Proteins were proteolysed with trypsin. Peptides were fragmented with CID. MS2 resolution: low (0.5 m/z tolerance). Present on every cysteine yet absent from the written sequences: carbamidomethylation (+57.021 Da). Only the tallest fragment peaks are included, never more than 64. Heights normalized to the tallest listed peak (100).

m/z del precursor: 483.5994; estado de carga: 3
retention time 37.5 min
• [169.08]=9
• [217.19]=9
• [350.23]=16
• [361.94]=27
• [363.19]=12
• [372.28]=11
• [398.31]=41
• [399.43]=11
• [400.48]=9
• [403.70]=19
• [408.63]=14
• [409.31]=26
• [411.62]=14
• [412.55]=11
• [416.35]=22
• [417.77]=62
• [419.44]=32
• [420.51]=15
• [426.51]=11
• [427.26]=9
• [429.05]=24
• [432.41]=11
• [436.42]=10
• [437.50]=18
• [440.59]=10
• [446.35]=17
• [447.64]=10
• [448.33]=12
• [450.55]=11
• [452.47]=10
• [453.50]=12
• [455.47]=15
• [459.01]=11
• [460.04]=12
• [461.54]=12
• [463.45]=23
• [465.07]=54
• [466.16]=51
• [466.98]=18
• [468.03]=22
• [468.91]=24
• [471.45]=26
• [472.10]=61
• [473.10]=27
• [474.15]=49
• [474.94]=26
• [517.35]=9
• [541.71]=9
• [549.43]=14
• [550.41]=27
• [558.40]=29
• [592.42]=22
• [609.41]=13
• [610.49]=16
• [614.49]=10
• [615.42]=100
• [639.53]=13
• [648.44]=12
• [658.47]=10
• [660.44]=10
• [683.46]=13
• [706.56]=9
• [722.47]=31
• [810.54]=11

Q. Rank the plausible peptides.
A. {"GK(+8)GVLENQGAAFNK(+8)": "confident"}

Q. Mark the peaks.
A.
416.35,y3
558.40,y5
615.42,y6
372.28,y7++
550.41,y10++
465.07,y13+++
350.23,b4
463.45,b5
592.42,b6
706.56,b7
417.77,b8++
517.35,b11++
398.31,y3-H2O
446.35,b9++ or b5-NH3
399.43,y3-H2O isotope

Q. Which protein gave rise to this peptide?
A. Bifunctional autolysin (atl, P0C5Z8), residues 1095 to 1108; it is shared, with other genes numbering 15.

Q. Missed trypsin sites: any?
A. No missed sites.